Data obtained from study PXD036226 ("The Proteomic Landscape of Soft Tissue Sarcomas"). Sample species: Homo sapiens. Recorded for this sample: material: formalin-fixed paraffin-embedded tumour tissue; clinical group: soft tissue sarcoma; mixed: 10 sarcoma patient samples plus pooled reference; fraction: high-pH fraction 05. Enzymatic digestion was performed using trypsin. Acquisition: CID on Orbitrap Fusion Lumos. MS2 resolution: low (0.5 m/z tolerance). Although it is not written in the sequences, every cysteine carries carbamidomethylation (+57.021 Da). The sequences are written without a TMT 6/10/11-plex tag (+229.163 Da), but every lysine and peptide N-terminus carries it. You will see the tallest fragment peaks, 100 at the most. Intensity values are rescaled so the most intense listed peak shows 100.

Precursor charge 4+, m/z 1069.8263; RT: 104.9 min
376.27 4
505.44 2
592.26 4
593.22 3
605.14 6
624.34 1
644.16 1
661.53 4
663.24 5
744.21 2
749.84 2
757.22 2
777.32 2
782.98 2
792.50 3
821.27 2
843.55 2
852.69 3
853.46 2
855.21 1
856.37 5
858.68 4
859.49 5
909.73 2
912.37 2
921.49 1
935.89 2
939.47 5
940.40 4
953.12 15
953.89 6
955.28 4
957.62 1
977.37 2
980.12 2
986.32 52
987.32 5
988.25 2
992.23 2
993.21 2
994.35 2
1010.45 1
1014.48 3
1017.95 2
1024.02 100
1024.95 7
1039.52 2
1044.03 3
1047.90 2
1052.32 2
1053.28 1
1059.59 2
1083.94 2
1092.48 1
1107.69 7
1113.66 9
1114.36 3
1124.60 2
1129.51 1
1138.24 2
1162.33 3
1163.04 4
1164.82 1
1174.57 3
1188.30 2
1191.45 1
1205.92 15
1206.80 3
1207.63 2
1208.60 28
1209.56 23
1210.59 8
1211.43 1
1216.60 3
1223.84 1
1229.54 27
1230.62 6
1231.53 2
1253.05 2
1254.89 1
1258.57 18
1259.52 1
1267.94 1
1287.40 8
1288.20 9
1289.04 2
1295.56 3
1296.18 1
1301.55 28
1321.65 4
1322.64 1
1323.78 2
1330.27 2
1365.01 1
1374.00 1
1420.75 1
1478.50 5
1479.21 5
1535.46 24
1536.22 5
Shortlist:
1. LGTIRPSSSVMNMHEIYTVLNPGEVLPTAFEASEK, secure, 99%
Modified residues: only the fixed ones; Formula: C184[13C]8H309N45[15N]2O58S2; Matched intensity: 46%; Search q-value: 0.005; Protein match: Tubulointerstitial nephritis antigen-like (TINAGL1, Q9GZM7); Protein positions: 178-212; Protein's organism: Homo sapiens; Observed mass: 4275.276 Da
Fragment matches:
* 376.27 = y1
* 592.26 = y3
* 661.53 = y10++
* 663.24 = y4
* 792.50 = y5
* 939.47 = y6
* 940.40 = y6 M+1
* 953.12 = b24+++
* 986.32 = b25+++
* 1024.02 = b26+++
* 1113.66 = b29+++
* 1208.60 = y9
* 1209.56 = y9 M+1
* 1287.40 = b21++
* 1321.65 = y10
* 1322.64 = y10 M+1
* 1478.50 = b25++